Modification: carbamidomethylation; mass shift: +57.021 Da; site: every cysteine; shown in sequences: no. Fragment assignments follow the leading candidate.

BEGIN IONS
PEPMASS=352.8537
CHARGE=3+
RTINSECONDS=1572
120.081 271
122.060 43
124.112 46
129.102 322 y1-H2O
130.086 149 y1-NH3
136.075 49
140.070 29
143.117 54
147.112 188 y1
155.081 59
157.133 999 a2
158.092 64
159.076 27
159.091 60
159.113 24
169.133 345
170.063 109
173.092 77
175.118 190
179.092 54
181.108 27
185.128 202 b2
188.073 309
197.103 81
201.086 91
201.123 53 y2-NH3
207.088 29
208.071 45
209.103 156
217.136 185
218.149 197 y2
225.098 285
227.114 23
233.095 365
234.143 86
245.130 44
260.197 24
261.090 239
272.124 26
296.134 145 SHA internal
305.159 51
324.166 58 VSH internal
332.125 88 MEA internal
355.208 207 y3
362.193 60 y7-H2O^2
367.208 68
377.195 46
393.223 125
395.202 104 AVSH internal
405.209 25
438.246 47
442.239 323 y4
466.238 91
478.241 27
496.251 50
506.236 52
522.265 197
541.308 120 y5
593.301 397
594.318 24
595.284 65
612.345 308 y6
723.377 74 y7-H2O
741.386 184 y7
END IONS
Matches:
#1 ALMEAVSHAK: 99%
Calculated mass: 1055.5434 Da
Error: -3.9 ppm
Backbone bonds with an ion: 8 of 9
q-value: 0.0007
Order not fixed by the main ion series: A1-L2

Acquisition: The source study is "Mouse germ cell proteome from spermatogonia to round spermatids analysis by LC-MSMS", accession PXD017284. The sample was prepared from Mus musculus. Sample details: material: male germ cells; fraction: fraction 2. The enzyme used for digestion was trypsin. Setup: Q Exactive HF, HCD.